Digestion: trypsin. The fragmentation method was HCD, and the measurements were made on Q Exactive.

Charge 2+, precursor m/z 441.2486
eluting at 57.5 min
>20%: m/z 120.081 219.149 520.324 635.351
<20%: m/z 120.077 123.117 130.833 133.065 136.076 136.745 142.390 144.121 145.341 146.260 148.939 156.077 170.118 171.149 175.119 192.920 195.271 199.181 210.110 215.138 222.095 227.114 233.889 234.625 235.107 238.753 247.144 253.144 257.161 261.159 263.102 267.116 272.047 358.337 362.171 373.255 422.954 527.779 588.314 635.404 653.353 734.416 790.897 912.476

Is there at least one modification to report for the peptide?
Nope.

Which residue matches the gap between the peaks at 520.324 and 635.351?
Peak-to-peak difference 115.027; matches aspartate (D), residue mass 115.027.

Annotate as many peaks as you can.
175.119: y1
373.255: y3
520.324: y4
635.351: y5
734.416: y6
247.144: b2
362.171: b3
257.161: y2-NH3
219.149: a2
235.107: int DF-CO
263.102: int DF
120.081: imm(F)

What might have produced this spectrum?
FVDFVVR, 99%

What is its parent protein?
MFS transporter (THSYN_31080, A0A2K8UJM4), residues 4 to 10.

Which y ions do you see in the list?
y1, y3, y4, y5 and y6.

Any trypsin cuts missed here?
No, none.

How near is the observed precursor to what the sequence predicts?
The m/z should be 441.2476 in theory, so the error is +2.2 ppm.